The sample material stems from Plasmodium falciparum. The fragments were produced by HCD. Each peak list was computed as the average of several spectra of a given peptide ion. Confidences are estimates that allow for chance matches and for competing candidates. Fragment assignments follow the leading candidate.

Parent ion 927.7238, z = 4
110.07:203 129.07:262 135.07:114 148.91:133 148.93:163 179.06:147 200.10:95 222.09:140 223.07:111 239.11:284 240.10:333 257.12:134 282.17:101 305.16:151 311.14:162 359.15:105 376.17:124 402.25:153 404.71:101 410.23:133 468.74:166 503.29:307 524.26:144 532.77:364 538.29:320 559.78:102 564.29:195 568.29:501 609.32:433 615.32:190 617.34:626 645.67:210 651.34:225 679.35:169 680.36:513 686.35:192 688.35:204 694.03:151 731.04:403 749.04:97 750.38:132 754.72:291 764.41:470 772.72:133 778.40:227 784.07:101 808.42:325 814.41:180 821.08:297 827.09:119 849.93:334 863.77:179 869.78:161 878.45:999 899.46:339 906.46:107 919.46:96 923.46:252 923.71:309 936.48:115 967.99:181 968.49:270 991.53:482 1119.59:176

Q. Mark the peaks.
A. y7 878.45, y5 617.34, b5 680.36, b9^2+ 568.29, y8 991.53, y6 764.41, b4 609.32, b18^3+ 731.04, b8^2+ 532.77, b15^2+ 899.46, b14^2+ 849.93, b6 808.42, b3 538.29, parent-NH3^4+ 13C 923.71, y4 503.29, b21^3+ 821.08, b19^3+ 754.72, b16^2+ 13C 968.49, parent-NH3^4+ 923.46, b20^3+ 778.40, b16^3+ 645.67, y11^2+ 688.35, Imm-H 110.07, b11^2+ 686.35, y10-H2O^2+ 615.32, b16^2+ 967.99, b13^2+ 814.41, b22^3+ 863.77, y9 1119.59, y11-H2O^2+ 679.35, b7^2+ 468.74, y3 402.25, b4^2+ 305.16, b8-NH3^2+ 524.26, internal QQ 257.12, b2 410.23, b12^2+ 750.38, b7 936.48, b23^3+ 906.46, b9-NH3^2+ 559.78, b6^2+ 404.71, b1 282.17, b7-NH3 919.46, internal QA 200.10

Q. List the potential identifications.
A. (+144.10)-HQQAAQQQAVHQQAVHQQAAQQQLNFNTNLR, probability 99%

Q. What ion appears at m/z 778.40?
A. You are looking at b20^3+ at m/z 778.40, which corresponds to the first 20 residues (HQQAAQQQAVHQQAVHQQAA), charge 3+.

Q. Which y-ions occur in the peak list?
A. y3, y4, y5, y6, y7, y8, y9 and y11.